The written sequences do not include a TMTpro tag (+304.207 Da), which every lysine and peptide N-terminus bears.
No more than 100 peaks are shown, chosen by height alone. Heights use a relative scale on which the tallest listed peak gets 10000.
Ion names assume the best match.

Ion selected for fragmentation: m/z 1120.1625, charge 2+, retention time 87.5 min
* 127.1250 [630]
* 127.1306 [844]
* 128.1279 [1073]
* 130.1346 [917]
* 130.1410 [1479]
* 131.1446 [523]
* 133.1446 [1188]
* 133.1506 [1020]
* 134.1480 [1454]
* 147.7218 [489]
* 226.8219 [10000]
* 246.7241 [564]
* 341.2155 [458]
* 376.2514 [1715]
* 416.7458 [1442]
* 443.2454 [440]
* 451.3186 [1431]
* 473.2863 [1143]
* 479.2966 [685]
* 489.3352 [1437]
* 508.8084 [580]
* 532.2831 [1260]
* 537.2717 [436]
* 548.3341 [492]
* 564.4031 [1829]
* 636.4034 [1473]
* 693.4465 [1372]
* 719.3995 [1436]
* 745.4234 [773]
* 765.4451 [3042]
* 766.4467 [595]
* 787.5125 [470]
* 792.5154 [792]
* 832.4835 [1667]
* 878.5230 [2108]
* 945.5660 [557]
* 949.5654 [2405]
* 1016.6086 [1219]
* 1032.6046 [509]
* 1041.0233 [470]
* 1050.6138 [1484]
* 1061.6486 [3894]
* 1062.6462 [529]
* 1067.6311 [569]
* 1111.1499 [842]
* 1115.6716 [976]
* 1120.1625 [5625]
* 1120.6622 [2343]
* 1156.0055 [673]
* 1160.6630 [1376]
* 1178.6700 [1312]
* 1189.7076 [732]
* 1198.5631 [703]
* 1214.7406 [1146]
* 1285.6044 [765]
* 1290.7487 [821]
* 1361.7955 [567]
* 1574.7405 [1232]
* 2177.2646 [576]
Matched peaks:
- 127.1250: reporter ion
- 127.1306: reporter ion
- 128.1279: reporter ion
- 130.1346: reporter ion
- 130.1410: reporter ion
- 131.1446: reporter ion
- 133.1446: reporter ion
- 133.1506: reporter ion
- 134.1480: reporter ion
- 376.2514: b1
- 451.3186: y1
- 489.3352: b2
- 564.4031: y2
- 636.4034: b3
- 693.4465: y3
- 765.4451: b4
- 766.4467: b4 iso1
- 792.5154: y4
- 878.5230: b5
- 949.5654: b6
- 1032.6046: b7-H2O
- 1050.6138: b7
- 1061.6486: y7
- 1062.6462: y7 iso1
- 1111.1499: precursor-H2O 2+
- 1120.1625: precursor 2+
- 1120.6622: precursor 2+ iso1
- 1160.6630: b8-H2O
- 1178.6700: b8
- 1189.7076: y8
- 1290.7487: y9
- 1361.7955: y10
Assignment: ALFELATQPTAVELK
Match confidence: near certain
Mods: only the fixed ones
Chemical formula: C91[13C]14H173N19[15N]4O29
Calculated monoisotopic mass: 2238.3121 Da
Precursor mass error: -0.7 ppm
Intensity explained: 60%
Bond coverage: 12 of 14
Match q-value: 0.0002
Taxon: Bdellovibrio bacteriovorus
Order not shown by the fragments: P9-A11

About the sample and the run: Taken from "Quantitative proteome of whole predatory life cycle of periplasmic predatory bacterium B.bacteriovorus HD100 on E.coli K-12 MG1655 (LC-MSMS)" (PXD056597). The sample was taken from Bdellovibrio bacteriovorus HD100. Recorded for this sample: strain: HD100 and K-12 MG1655; material: cell pellet; genotype: wild type; medium: Ca/HEPES buffer. Proteolysis was carried out with trypsin. Instrument | Orbitrap Fusion Lumos.